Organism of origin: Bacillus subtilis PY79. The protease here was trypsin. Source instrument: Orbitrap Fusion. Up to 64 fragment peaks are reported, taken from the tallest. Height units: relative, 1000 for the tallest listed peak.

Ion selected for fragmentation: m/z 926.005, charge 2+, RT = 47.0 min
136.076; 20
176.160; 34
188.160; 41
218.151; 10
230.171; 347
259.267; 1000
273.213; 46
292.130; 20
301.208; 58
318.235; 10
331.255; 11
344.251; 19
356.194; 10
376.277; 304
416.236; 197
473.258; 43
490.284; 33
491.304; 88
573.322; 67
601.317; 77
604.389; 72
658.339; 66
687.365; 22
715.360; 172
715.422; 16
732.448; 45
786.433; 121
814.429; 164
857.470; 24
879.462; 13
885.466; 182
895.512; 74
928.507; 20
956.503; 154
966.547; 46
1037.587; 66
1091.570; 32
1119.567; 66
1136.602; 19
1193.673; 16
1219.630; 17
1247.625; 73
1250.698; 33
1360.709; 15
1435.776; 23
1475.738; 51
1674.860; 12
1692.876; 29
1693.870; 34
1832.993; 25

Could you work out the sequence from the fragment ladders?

The 2+ precursor at m/z 926.005 corresponds to a neutral mass of 1849.995 Da.

y series read C-terminus first; origin at water plus a proton (19.018):
y1 376.277: +357.259 = K(+229.16)
y2 491.304: +115.027 = D
y3 604.389: +113.085 = L/I
y4 732.448: +128.059 = Q
y5 895.512: +163.064 = Y
y6 966.547: +71.035 = A
y7 1037.587: +71.040 = A
y ion 1193.673: +156.086 = a gap that may be R, or G + V (this step gives no order)
y ion 1250.698: +57.025 = G
y ion 1435.776: +185.078 = a gap that may be A + N, or G + Q (this step gives no order)
What is left from the last y ion to MH+: 415.23 = a gap that may be W, or A + D, or E + G, after taking off the terminal +229.16 (this step gives no order)

In the b series, reading runs from the N-terminus and begins at a proton (1.007):
b1 301.208: +300.201 = A with the terminal +229.16
b2 416.236: +115.028 = D
b3 473.258: +57.022 = G
b4 601.317: +128.059 = Q
b5 658.339: +57.022 = G
b6 715.360: +57.021 = G
b7 814.429: +99.069 = V
b8 885.466: +71.037 = A
b9 956.503: +71.037 = A
b10 1119.567: +163.064 = Y
b11 1247.625: +128.058 = Q
b12 1360.709: +113.084 = L/I
b13 1475.738: +115.029 = D
Mass difference, last b ion to MH+ minus H2O: 357.25 = K(+229.16)

The assignment is [TMT6plex]-ADGQGGVAAYQIDK[TMT6plex], and calculation gives its mass as 1849.994 Da. The ladders do not distinguish L from I.

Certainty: very strong, 99%
Peak labels:
* 136.076 = imm Y
* 230.171 = tag ion
* 273.213 = a1
* 292.130 = int(YQ)
* 301.208 = b1
* 376.277 = y1
* 416.236 = b2
* 473.258 = b3
* 491.304 = y2
* 573.322 = a4
* 601.317 = b4
* 604.389 = y3
* 658.339 = b5
* 687.365 = a6
* 715.360 = b6
* 715.422 = y4-NH3
* 732.448 = y4
* 786.433 = a7
* 814.429 = b7
* 857.470 = a8
* 885.466 = b8
* 895.512 = y5
* 928.507 = a9
* 956.503 = b9
* 966.547 = y6
* 1037.587 = y7
* 1091.570 = a10
* 1119.567 = b10
* 1193.673 = y9
* 1219.630 = a11
* 1247.625 = b11
* 1250.698 = y10
* 1360.709 = b12
* 1435.776 = y12
* 1475.738 = b13